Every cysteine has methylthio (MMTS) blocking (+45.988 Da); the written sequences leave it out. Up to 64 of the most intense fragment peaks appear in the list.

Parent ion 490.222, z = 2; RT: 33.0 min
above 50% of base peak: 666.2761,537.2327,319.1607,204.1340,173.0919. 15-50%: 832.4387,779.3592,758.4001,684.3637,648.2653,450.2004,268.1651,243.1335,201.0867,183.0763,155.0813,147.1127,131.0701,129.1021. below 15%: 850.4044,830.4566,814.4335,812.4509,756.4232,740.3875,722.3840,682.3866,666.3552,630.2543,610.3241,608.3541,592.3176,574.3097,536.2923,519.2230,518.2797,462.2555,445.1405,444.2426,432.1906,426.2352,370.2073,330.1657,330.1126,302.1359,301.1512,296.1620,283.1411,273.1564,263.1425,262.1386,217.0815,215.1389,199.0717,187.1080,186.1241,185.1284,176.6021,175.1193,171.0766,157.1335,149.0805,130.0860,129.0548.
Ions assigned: 147.11 is y1 +K, 204.13 is y2 +G, 319.16 is y3 +N(+0.98), 450.20 is y4 +M, 537.23 is y5 +S, 666.28 is y6 +E, 779.36 is y7 +I, 850.40 is y8 +A, 201.09 is b2 +EA, 129.10 is y1-H2O, 130.09 is y1-NH3, 186.12 is y2-H2O, 187.11 is y2-NH3, 301.15 is y3-H2O, 302.14 is y3-NH3, 432.19 is y4-H2O, 519.22 is y5-H2O, 648.27 is y6-H2O, 183.08 is b2-H2O, 296.16 is b3-H2O, 173.09 is a2, 157.13 is internal-AI-CO, 185.13 is internal-AI, 199.07 is internal-ES-H2O, 215.14 is internal-IE-CO, 217.08 is internal-ES, 243.13 is internal-IE, 330.17 is internal-IES
Candidate peptides:
1. EAIESMN(+0.98)GK	99%
PTMs: deamidation on N7
Elemental formula: C39H66N10O17S
Intensity explained: 68%
Backbone bonds with an ion: 8 of 8
Measured neutral mass: 978.429 Da

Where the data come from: Sample source (organism): Marchantia polymorpha. Protease used: trypsin. The instrument in this experiment was Orbitrap Exploris 480; ions were fragmented by HCD.